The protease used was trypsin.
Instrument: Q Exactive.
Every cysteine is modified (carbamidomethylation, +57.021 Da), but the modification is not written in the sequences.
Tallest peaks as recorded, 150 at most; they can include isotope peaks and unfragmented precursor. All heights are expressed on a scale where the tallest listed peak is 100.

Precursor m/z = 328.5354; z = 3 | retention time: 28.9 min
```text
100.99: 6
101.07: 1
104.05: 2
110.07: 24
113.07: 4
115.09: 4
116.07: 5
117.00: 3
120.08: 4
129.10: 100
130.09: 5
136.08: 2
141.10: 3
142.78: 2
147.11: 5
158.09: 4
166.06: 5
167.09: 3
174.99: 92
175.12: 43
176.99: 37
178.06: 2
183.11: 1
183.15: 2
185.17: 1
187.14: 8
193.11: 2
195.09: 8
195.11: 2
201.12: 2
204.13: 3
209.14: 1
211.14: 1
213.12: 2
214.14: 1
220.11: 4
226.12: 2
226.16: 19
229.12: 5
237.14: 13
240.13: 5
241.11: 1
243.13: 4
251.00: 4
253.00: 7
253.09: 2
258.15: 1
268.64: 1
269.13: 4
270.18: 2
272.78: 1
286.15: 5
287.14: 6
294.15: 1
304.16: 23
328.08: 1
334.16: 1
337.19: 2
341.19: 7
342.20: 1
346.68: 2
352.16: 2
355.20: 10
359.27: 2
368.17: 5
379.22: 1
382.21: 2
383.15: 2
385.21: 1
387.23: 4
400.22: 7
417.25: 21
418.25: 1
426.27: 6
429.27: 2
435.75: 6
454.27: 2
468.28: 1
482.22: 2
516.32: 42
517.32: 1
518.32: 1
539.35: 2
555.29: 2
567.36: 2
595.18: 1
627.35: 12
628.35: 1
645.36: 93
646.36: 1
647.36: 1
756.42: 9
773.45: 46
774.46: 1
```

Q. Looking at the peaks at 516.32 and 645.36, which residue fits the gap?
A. The spacing comes out at 129.04. That corresponds to glutamate (E), residue mass 129.04.

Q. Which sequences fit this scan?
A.
- LPKEVLER | 99%

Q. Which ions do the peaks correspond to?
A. 158.09 y1-NH3; 175.12 y1; 183.15 a2; 201.12 internal EV-CO; 211.14 b2; 226.16 internal PK; 229.12 internal EV; 240.13 internal KE-H2O; 243.13 internal LE; 258.15 internal KE; 287.14 y2-NH3; 304.16 y2; 337.19 internal PKE-H2O; 342.20 internal EVL; 355.20 internal PKE; 387.23 y6++; 400.22 y3-NH3; 417.25 y3; 418.25 y3 M+1; 435.75 y7++; 454.27 internal PKEV; 468.28 b4; 516.32 y4; 517.32 y4 M+1; 518.32 y4 M+2; 539.35 a5; 567.36 b5; 627.35 y5-H2O; 628.35 y5-H2O M+1; 645.36 y5; 646.36 y5 M+1; 647.36 y5 M+2; 756.42 y6-NH3; 773.45 y6; 774.46 y6 M+1